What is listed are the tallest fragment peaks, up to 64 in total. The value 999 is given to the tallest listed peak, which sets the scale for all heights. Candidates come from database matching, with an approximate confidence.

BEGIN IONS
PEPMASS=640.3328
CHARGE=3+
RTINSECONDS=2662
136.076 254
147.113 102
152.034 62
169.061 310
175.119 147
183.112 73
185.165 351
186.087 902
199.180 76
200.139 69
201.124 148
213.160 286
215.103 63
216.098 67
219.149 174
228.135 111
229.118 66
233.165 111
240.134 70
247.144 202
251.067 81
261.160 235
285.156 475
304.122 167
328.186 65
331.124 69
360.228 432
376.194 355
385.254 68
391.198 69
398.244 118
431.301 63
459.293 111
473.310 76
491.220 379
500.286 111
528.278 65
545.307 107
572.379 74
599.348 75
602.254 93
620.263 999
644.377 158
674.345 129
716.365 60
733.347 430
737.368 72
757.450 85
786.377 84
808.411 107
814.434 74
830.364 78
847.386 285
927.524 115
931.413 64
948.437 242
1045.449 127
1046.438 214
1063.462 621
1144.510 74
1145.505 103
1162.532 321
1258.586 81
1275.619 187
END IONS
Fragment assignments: {"175.119": "y1", "376.194": "y3", "491.220": "y4", "620.263": "y5", "733.347": "y6", "847.386": "y7", "948.437": "y8", "1063.462": "y9", "1162.532": "y10", "1275.619": "y11", "186.087": "b2", "285.156": "b3", "398.244": "b4", "545.307": "b5", "644.377": "b6", "602.254": "y5-H2O", "830.364": "y7-NH3", "931.413": "y8-NH3", "1045.449": "y9-H2O", "1046.438": "y9-NH3", "1144.510": "y10-H2O", "1145.505": "y10-NH3", "1258.586": "y11-NH3", "169.061": "b2-NH3", "528.278": "b5-NH3", "185.165": "internal VL-CO", "200.139": "internal QV-CO", "213.160": "internal VL", "215.103": "internal VD", "216.098": "internal TN", "219.149": "internal FV-CO", "228.135": "internal QV", "233.165": "internal LF-CO", "247.144": "internal FV", "261.160": "internal LF", "328.186": "internal LVD", "331.124": "internal DTN", "360.228": "internal VLF", "459.293": "internal VLFV", "473.310": "internal LFVL"}
ID: GQVLFVLVDTNIEDNSR
Confidence in the match: almost certain
Mods: none; Precursor error: -1.6 ppm; Intensity explained: 80%; Bond coverage: 14 of 16; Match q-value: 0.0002

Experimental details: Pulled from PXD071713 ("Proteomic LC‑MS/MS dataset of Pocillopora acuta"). Sample from Pocillopora acuta. Recorded for this sample: material: whole larvae (pool of 10); time: stage 4 settler. Cleavage enzyme: trypsin. Setup: Q Exactive HF, HCD.